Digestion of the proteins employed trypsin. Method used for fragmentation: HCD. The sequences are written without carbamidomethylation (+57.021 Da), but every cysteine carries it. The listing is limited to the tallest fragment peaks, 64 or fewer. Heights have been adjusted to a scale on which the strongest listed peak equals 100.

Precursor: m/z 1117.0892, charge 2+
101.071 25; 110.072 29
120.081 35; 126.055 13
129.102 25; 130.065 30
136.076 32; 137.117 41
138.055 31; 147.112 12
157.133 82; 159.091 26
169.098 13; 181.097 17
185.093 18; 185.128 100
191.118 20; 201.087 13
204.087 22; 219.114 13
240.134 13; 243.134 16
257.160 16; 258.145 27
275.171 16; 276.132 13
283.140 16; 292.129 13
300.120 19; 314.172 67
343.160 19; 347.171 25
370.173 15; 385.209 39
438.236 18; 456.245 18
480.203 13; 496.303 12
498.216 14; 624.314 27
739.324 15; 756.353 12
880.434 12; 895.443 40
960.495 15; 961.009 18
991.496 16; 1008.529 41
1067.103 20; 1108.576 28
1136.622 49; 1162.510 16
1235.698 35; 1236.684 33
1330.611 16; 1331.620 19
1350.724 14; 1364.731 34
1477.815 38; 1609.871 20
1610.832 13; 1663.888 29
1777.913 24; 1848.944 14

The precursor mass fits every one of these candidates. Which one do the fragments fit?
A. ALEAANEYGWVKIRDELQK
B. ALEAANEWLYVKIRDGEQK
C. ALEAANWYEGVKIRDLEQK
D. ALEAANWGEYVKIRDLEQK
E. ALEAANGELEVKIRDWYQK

Option E. Matched b and y fragment ions: 10 for A, 11 for B, 12 for C, 12 for D and 20 for E.

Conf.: near certain, 99%
Peak assignments: b2 = 185.128; a2 = 157.133; b3 = 314.172; y8 = 1136.622; y7 = 1008.529; y6 = 895.443; b4 = 385.209; y11 = 1477.815; y9 = 1235.698; y10 = 1364.731; immonium Y = 136.076; y13 = 1663.888; precursor-NH3^2 = 1108.576; y2-NH3 = 258.145; y4 = 624.314; immonium W = 159.091; y1-H2O = 129.102; immonium Q = 101.071; y14 = 1777.913; b15 = 1609.871; b5 = 456.245; y3 = 438.236; internal LE = 243.134; y2-H2O = 257.160; y2 = 275.171; y7-NH3 = 991.496; y16^2 = 960.495; b8-NH3 = 739.324; y15 = 1848.944; internal YQ = 292.129; internal EA = 201.087; b8 = 756.353; y1 = 147.112